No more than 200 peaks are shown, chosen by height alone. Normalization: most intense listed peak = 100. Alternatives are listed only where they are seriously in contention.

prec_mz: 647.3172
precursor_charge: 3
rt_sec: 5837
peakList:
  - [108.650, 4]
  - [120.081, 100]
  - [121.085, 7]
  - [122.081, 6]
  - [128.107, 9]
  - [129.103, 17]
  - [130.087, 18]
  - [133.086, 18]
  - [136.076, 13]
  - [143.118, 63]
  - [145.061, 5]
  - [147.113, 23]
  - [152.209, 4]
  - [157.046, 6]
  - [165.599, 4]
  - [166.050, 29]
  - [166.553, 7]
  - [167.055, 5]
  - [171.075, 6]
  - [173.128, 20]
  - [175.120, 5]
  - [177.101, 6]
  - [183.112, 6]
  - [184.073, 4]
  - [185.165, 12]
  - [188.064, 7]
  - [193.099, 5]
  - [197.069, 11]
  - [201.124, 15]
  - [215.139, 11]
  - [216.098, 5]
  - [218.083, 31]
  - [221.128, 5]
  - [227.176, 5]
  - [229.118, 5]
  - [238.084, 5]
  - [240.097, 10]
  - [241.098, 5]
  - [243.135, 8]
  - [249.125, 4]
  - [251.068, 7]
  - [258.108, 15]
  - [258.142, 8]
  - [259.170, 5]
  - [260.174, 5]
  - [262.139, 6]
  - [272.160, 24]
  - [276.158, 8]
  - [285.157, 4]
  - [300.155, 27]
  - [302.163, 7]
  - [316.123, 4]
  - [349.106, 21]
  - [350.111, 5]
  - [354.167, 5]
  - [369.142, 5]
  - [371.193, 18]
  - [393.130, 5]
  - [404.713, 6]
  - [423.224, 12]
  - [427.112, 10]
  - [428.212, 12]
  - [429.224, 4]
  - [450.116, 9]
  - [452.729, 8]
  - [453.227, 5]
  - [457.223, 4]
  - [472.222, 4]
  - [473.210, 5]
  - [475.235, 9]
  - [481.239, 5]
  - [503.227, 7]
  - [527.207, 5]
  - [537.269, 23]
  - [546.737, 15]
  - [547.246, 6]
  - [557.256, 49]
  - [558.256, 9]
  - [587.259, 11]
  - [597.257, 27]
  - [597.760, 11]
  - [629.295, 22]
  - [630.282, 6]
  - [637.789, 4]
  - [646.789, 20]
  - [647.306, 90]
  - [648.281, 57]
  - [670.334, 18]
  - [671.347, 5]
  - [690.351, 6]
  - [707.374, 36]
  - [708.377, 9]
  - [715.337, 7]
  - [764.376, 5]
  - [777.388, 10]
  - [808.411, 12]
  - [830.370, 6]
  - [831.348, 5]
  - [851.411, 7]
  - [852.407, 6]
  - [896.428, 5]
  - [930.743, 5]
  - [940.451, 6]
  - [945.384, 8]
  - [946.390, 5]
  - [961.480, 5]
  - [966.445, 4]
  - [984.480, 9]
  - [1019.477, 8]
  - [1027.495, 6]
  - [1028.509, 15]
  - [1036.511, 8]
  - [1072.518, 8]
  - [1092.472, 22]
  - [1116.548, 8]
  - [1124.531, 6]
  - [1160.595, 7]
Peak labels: 147.113: y1; 276.158: y2; 423.224: y3; 537.269: y4; 707.374: y6; 808.411: y7; 404.713: y7++; 1036.511: y10; 300.155: b2; 428.212: b3; 557.256: b4; 670.334: b5; 961.480: b8; 129.103: y1-H2O; 130.087: y1-NH3; 258.142: y2-H2O; 690.351: y6-NH3; 452.729: y8-H2O++; 481.239: y9-H2O++; 1019.477: y10-NH3; 143.118: a1; 272.160: a2; 145.061: int SG; 215.139: int EL-CO; 216.098: int NT; 240.097: int EQ-H2O; 243.135: int EL; 258.108: int EQ; 285.157: int GIN; 316.123: int SGGN; 371.193: int QEL; 120.081: imm(F); 121.085: imm(F) isotope; 453.227: y8-H2O++ isotope; 558.256: b4 isotope; 708.377: y6 isotope
First choice: [Carbamidomethyl]-LEQELFSGGNTGINFEK (moderate)
Observed mass: 1938.930 Da

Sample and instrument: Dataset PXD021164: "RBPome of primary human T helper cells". Taxon: Homo sapiens. Conditions of this sample: material: induced regulatory CD4+ T cells; treatment: UV crosslinking; extract: oligo-dT RNA interactome capture eluate, RNase treated. Proteins were digested with trypsin. Instrument: Q Exactive HF; fragmentation: HCD.